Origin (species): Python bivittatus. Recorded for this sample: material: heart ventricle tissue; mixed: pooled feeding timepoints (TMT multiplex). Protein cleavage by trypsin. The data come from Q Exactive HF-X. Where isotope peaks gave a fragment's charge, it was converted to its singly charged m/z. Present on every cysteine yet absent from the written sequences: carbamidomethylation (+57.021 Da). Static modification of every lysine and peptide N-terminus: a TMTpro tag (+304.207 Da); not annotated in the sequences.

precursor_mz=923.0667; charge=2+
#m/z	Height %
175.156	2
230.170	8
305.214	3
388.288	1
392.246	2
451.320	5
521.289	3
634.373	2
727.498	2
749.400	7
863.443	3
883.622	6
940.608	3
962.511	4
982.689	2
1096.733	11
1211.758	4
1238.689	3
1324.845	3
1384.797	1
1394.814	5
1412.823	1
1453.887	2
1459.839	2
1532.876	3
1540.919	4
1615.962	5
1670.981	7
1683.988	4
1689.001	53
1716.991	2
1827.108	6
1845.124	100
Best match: SEIDNVKK (prob. 99%)
Modified residues: only the fixed ones
Precursor error: -0.0 ppm
Share of listed intensity explained: 60%
Cleavages seen: 7 of 7
From protein: Keratin, type II cytoskeletal 1 (KRT1, P04264)
Protein's organism: Homo sapiens
Observed mass: 1844.119 Da
Stretches of unproven order: none
Interpreted peaks: 305.214 cleaved tag, 392.246 b1, 451.320 y1, 521.289 b2, 634.373 b3, 749.400 b4, 863.443 b5, 883.622 y2, 962.511 b6, 982.689 y3, 1096.733 y4, 1211.758 y5, 1324.845 y6, 1394.814 b7, 1453.887 y7, 1845.124 prec